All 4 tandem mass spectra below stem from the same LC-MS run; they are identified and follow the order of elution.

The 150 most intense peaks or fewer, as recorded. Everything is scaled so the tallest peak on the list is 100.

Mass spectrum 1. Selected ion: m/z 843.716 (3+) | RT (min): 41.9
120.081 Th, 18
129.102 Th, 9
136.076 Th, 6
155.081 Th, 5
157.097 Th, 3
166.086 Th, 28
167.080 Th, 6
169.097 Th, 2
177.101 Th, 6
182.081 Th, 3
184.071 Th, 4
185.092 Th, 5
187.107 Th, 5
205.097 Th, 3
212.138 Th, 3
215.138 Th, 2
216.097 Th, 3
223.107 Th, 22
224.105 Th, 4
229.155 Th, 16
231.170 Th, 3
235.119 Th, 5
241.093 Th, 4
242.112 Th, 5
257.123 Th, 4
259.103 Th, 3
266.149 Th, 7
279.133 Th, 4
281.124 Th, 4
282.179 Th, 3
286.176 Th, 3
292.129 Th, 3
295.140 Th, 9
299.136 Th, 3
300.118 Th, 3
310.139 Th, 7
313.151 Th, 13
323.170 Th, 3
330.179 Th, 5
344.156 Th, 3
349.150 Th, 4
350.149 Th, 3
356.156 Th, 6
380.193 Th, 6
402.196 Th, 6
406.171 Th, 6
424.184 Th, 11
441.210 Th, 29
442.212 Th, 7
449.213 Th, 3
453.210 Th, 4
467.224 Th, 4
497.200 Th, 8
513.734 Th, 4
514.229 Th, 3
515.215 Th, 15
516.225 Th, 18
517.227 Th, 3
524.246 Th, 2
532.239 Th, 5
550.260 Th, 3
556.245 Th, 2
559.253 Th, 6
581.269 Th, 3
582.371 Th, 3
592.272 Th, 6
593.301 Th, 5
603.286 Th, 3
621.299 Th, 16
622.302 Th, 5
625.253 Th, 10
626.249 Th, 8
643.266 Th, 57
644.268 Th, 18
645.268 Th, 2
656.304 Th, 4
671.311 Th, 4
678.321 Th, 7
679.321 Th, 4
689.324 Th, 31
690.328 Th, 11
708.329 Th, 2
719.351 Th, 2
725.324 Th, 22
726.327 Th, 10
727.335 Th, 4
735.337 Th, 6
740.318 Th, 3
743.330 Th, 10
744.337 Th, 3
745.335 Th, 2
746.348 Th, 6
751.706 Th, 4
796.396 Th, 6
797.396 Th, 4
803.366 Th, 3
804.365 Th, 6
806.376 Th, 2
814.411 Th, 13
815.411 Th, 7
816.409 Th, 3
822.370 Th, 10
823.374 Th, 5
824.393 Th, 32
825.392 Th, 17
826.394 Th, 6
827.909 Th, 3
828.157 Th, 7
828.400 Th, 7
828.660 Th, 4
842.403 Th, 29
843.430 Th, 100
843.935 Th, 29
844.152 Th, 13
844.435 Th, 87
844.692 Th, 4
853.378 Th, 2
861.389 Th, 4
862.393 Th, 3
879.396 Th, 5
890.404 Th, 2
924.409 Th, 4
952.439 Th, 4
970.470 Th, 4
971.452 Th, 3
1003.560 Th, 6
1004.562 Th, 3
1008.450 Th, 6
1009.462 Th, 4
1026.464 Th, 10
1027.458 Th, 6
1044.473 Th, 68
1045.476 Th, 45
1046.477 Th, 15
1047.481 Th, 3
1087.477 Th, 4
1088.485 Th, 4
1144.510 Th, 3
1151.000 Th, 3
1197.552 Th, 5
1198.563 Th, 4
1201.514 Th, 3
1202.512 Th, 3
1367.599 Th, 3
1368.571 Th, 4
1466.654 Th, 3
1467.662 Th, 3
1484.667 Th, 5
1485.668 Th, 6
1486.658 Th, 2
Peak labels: y1+ (166.086); y2+ (223.107); y3+ (310.139); y5+ (424.184); y7+ (592.272); y8+ (689.324); y9+ (746.348); y10+ (803.366); y11+ (890.404); y13+ (1044.473); b3+ (300.118); b5+ (515.215); b6+ (643.266); b7+ (740.318); b9+ (924.409); b10+ (1087.477); b12+ (1201.514); b15+ (1484.667); y2-H2O+ (205.097); y3-H2O+ (292.129); y4-H2O+ (349.150); y5-H2O+ (406.171); y8-H2O+ (671.311); y13-H2O+ (1026.464); b5-H2O+ (497.200); b6-H2O+ (625.253); b6-NH3+ (626.249); b14-H2O+ (1367.599); b14-NH3+ (1368.571); b15-H2O+ (1466.654); GP internal (155.081); PS-CO internal (157.097); PS-H2O internal (167.080); PA internal (169.097); PS internal (185.092); SV internal (187.107); SQ internal (216.097); GPS-H2O internal (224.105); GPS internal (242.112); QQ internal (257.123); GSGG internal (259.103); PPA internal (266.149); PSQ-H2O internal (295.140); GGPS internal (299.136); PSQ internal (313.151); QPP internal (323.170); SQQ internal (344.156); PGSGG internal (356.156); PPAGG internal (380.193); PSQQ internal (441.210); PGSGGP internal (453.210); PPAGGS internal (467.224); PPSYGG internal (559.253); imm(F) (120.081); imm(Y) (136.076); PSQQ internal isotope (442.212); b6+ isotope (644.268); b6+ 2nd isotope (645.268); y8+ isotope (690.328); y10+ isotope (804.365); y13+ isotope (1045.476); y13+ 2nd isotope (1046.477); y13+ 3rd isotope (1047.481); b10+ isotope (1088.485); b12+ isotope (1202.512); b15-H2O+ isotope (1467.662); b15+ isotope (1485.668)
Suggested sequence: SDPSQQPPSYGGPSVPGSGGPPAGGSGF as its M+1 isotope [firm]
Monoisotopic mass: 2527.1252 Da; Bonds covered: 17 of 27; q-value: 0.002; From protein: DAZ-associated protein 1 (DAZAP1, Q96EP5); Protein's organism: Homo sapiens

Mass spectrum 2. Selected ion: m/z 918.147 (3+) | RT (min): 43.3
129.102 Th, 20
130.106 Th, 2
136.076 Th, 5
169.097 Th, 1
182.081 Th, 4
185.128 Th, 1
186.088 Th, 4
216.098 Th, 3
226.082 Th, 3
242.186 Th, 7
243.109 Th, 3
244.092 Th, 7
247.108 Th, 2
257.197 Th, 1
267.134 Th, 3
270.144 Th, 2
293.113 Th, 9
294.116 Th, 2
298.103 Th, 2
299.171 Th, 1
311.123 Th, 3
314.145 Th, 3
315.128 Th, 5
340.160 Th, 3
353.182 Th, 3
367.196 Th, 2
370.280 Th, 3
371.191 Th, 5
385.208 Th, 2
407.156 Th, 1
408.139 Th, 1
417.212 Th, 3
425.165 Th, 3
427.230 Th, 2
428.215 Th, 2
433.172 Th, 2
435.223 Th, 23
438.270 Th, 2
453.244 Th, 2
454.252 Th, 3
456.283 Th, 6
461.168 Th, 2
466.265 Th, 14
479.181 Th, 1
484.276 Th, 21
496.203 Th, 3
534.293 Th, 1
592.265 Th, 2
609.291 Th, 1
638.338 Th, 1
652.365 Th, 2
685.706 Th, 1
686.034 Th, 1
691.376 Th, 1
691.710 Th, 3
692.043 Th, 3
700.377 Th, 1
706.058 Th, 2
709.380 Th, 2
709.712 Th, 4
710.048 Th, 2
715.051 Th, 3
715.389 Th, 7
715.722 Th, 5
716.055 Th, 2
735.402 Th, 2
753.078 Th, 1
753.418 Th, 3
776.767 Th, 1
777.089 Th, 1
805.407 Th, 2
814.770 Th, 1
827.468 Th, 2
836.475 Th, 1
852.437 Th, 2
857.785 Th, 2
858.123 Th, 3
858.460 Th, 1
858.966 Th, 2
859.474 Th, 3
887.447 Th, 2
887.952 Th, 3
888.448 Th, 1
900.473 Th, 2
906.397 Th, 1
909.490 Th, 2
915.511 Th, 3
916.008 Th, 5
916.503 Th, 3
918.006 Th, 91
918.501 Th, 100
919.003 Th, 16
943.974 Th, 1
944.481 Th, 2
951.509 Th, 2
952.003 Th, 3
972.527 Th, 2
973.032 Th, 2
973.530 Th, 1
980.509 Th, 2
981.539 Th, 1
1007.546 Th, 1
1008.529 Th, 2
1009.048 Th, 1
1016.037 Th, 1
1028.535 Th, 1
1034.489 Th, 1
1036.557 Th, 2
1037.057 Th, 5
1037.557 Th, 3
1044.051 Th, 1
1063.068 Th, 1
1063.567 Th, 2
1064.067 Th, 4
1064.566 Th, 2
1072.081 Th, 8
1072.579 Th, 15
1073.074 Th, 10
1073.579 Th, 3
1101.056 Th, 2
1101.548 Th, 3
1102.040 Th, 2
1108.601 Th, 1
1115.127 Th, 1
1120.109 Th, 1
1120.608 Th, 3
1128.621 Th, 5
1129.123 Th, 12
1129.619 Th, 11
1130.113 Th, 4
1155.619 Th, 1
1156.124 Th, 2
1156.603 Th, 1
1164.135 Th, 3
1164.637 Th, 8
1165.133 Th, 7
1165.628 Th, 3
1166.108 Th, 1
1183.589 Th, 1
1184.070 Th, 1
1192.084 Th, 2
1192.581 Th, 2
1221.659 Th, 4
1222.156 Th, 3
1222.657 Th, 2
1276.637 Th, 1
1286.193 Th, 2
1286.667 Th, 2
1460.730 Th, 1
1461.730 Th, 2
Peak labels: y1+ (182.081); y2+ (311.123); y3+ (425.165); y4+ (496.203); y5+ (609.291); b2+ (242.186); b3+ (370.280); b11++ (638.338); b16++ (915.511); b17++ (972.527); b18++ (1036.557); b19++ (1072.081); b20++ (1128.621); b21++ (1164.135); y2-H2O+ (293.113); y3-H2O+ (407.156); y3-NH3+ (408.139); y4-NH3+ (479.181); y5-NH3+ (592.265); y15-H2O++ (887.447); b19-H2O++ (1063.068); b19-NH3++ (1063.567); b20-NH3++ (1120.109); b21-NH3++ (1155.619); imm(Y) (136.076); y2-H2O+ isotope (294.116); y15-H2O++ isotope (887.952); y15-H2O++ 2nd isotope (888.448); b16++ isotope (916.008); b16++ 2nd isotope (916.503); b17++ isotope (973.032); b17++ 2nd isotope (973.530); b18++ isotope (1037.057); b18++ 2nd isotope (1037.557); b19-NH3++ isotope (1064.067); b19-NH3++ 2nd isotope (1064.566); b19++ isotope (1072.579); b19++ 2nd isotope (1073.074); b19++ 3rd isotope (1073.579); b20-NH3++ isotope (1120.608); b20++ isotope (1129.123); b20++ 2nd isotope (1129.619); b20++ 3rd isotope (1130.113); b21-NH3++ isotope (1156.124); b21++ isotope (1164.637); b21++ 2nd isotope (1165.133); b21++ 3rd isotope (1165.628)
Suggested sequence: LKKPMGPAHWEKIEAINQAIANEY as its M+1 isotope [good]
Monoisotopic mass: 2750.4214 Da; Bonds covered: 11 of 23; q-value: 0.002; From protein: Protein FAM98A (FAM98A, Q8NCA5); Protein's organism: Homo sapiens

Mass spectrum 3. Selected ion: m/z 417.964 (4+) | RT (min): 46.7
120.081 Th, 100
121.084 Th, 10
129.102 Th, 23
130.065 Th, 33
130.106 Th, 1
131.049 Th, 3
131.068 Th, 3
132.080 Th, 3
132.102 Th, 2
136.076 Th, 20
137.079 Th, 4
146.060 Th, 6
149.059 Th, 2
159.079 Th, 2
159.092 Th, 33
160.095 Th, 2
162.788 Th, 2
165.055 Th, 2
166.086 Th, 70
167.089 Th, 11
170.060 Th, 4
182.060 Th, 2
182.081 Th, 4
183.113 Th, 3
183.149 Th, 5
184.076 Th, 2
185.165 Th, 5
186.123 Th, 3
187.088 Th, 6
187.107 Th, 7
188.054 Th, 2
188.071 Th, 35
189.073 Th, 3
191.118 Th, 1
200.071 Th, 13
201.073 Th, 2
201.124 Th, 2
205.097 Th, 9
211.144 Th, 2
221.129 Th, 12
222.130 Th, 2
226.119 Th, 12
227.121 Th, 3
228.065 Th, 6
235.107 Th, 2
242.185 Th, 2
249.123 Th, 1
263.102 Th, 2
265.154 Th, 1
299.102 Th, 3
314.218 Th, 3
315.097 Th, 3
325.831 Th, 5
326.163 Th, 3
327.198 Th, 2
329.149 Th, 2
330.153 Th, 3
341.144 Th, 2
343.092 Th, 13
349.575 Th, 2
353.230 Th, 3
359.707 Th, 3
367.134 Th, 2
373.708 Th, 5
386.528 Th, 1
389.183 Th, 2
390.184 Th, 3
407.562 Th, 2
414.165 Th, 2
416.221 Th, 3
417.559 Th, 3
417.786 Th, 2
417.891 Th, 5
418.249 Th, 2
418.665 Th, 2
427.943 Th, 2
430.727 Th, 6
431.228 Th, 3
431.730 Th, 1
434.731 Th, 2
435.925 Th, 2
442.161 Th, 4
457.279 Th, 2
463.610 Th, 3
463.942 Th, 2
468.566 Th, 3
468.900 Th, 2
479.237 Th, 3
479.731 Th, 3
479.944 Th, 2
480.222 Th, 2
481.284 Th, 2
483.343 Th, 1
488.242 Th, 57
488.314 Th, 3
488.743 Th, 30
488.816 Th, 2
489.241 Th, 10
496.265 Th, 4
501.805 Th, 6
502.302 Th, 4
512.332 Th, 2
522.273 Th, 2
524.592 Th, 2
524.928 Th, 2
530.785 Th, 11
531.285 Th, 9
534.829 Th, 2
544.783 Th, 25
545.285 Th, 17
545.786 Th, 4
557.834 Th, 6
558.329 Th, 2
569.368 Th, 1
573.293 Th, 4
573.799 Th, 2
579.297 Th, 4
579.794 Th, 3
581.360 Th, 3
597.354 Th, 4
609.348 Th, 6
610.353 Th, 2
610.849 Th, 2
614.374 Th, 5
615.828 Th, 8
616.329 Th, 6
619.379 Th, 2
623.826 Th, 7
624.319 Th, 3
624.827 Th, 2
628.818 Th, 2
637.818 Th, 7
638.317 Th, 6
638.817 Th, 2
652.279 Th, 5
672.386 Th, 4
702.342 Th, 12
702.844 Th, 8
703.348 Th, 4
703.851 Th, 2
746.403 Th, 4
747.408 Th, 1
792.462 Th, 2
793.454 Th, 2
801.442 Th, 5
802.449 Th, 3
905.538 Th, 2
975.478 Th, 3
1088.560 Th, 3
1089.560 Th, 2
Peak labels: y1+ (166.086); y2+ (265.154); b4+ (496.265); b5+ (609.348); b6+ (746.403); b6++ (373.708); b7++ (430.727); b8+ (975.478); b8++ (488.242); b8+++ (325.831); b9+ (1088.560); b9++ (544.783); b10++ (637.818); b11++ (702.342); b11+++ (468.566); b4-NH3+ (479.237); b8-NH3++ (479.731); b10-H2O++ (628.818); HND internal (367.134); LHND internal (480.222); imm(F) (120.081); imm(W) (159.092); imm(F) isotope (121.084); imm(W) isotope (160.095); y1+ isotope (167.089); b8+++ isotope (326.163); b7++ isotope (431.228); b7++ 2nd isotope (431.730); b11+++ isotope (468.900); b8++ isotope (488.743); b8++ 2nd isotope (489.241); b9++ isotope (545.285); b9++ 2nd isotope (545.786); b5+ isotope (610.353); b10++ isotope (638.317); b10++ 2nd isotope (638.817); b11++ isotope (702.844); b11++ 2nd isotope (703.348); b11++ 3rd isotope (703.851); b6+ isotope (747.408); b9+ isotope (1089.560)
Suggested sequence: RTTHLHNDLWEVF as its M+1 isotope [firm]
Monoisotopic mass: 1666.8216 Da; Bonds covered: 9 of 12; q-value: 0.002; From protein: Procollagen-lysine,2-oxoglutarate 5-dioxygenase 1 (PLOD1, Q02809); Protein's organism: Homo sapiens

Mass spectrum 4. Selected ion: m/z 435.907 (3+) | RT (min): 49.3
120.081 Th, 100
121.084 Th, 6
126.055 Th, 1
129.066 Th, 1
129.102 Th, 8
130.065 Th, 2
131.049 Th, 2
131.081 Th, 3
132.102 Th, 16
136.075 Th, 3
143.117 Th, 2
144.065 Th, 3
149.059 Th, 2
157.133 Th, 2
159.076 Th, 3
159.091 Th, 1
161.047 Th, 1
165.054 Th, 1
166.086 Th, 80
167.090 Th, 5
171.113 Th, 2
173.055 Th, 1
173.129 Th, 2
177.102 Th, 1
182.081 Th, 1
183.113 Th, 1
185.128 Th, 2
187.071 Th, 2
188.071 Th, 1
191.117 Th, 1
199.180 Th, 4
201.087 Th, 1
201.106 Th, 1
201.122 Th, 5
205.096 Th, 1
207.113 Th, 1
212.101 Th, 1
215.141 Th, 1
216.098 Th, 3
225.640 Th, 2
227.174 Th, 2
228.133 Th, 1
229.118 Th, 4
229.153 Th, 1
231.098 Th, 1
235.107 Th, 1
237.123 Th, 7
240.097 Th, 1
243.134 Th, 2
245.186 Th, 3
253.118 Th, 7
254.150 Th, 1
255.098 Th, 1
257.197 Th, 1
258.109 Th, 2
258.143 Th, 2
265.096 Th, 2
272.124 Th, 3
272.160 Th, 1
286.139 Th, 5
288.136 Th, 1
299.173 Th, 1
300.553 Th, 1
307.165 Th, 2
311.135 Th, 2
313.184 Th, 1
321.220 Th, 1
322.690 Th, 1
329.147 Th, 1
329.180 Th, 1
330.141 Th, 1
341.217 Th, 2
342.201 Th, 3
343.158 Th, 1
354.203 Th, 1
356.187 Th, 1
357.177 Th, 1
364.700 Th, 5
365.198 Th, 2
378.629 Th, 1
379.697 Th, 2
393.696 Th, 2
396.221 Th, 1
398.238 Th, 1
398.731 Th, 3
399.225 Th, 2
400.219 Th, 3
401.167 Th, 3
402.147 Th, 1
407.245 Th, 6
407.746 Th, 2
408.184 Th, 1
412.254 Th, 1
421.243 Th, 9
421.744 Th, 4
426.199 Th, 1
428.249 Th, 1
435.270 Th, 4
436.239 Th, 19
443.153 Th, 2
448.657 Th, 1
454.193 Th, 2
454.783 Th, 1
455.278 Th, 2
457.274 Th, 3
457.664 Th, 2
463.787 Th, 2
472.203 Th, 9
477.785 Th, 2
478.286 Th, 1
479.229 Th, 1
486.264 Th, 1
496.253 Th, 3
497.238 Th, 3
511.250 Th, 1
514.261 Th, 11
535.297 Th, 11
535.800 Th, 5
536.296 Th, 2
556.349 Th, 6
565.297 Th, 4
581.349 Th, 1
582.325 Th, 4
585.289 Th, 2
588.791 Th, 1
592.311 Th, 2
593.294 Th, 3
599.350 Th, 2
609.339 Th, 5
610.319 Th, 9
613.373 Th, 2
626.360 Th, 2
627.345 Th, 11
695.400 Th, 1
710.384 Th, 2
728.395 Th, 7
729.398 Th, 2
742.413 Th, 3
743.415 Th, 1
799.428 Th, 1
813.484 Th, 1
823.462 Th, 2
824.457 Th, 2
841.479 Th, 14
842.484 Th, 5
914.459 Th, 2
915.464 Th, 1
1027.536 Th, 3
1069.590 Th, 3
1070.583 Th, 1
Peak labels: y1+ (166.086); y2+ (237.123); b2+ (257.197); b2++ (129.102); b4+ (457.274); b5+ (556.349); b6+ (613.373); b7+ (728.395); b7++ (364.700); b8+ (841.479); b8++ (421.243); b9++ (477.785); b10+ (1069.590); b10++ (535.297); b7-H2O+ (710.384); b7-NH3++ (356.187); b8-H2O+ (823.462); a8+ (813.484); AV-CO internal (143.117); DA-CO internal (159.076); AV internal (171.113); GD internal (173.055); DA internal (187.071); LL-CO internal (199.180); EA internal (201.087); DL-CO internal (201.122); LL internal (227.174); AVG internal (228.133); DL internal (229.118); KE internal (258.143); VGD internal (272.124); GDL internal (286.139); KEA internal (329.180); DLL internal (342.201); EAVG internal (357.177); GDLL internal (399.225); KEAV internal (428.249); imm(F) (120.081); imm(F) isotope (121.084); y1+ isotope (167.090); b7++ isotope (365.198); b8++ isotope (421.744); b9++ isotope (478.286); b10++ isotope (535.800); b7+ isotope (729.398); b8+ isotope (842.484)
Suggested sequence: KKEAVGDLLDAF [firm]
Monoisotopic mass: 1304.6976 Da; Bonds covered: 9 of 11; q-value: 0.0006; From protein: Eukaryotic translation initiation factor 4 gamma 1 (EIF4G1, Q04637); Protein's organism: Homo sapiens

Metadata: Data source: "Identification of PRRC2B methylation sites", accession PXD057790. Origin (species): Homo sapiens. The study asks whether arginines in the RG-rich regions of the human RNA-binding protein PRRC2B are methylated. HA-tagged PRRC2B was immunoprecipitated from transfected HEK 293T cells, digested with chymotrypsin and analysed by LC-MS/MS to map methylated arginines. Anti-HA immunoprecipitation from HEK 293T cells; S-trap digestion with chymotrypsin, reduction and alkylation, Oasis HLB cleanup; nanoAcquity nanoLC on Q Exactive Plus, DDA Top10; Proteome Discoverer search for arginine methylation. The sample: strain: HEK 293T; extract: chymotrypsin digest. Proteolysis: chymotrypsin. Fragmented using HCD.